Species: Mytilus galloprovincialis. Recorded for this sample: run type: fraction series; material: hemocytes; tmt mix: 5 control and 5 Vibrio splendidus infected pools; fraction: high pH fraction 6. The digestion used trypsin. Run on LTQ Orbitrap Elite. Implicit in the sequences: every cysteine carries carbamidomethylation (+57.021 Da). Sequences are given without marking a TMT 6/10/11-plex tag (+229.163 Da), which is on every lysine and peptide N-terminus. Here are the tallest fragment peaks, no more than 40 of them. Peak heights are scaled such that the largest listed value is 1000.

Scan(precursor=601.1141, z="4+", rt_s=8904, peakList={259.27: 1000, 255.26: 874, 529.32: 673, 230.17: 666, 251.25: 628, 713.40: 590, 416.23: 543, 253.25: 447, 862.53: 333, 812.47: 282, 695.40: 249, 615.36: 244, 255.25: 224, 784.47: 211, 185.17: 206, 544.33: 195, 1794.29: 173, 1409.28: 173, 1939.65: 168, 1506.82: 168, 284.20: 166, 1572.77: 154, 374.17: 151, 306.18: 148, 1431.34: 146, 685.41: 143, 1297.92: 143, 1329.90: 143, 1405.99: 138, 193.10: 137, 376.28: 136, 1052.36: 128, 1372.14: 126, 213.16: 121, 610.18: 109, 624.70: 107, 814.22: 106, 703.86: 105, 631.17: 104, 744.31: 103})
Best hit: ADIPSVIAEGKPFEIK (90%)
PTMs: only the fixed ones | Elemental formula: C103[13C]12H188N21[15N]3O30 | Calculated mass: 2400.4237 Da | Explained intensity: 43% | Backbone bonds with an ion: 6 of 15 | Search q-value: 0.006 | Measured neutral mass: 2400.427 Da | Residues the ladder does not order: A1-D2, P4-S5, I7-K11, P12-I15
Ions assigned: 529.32 b3; 230.17 intact tag; 713.40 b5; 416.23 b2; 862.53 y5; 812.47 b6; 695.40 b5-18; 615.36 int AEGK; 784.47 a6; 544.33 int EGK; 284.20 int VIA; 374.17 int PFE; 685.41 a5; 376.28 y1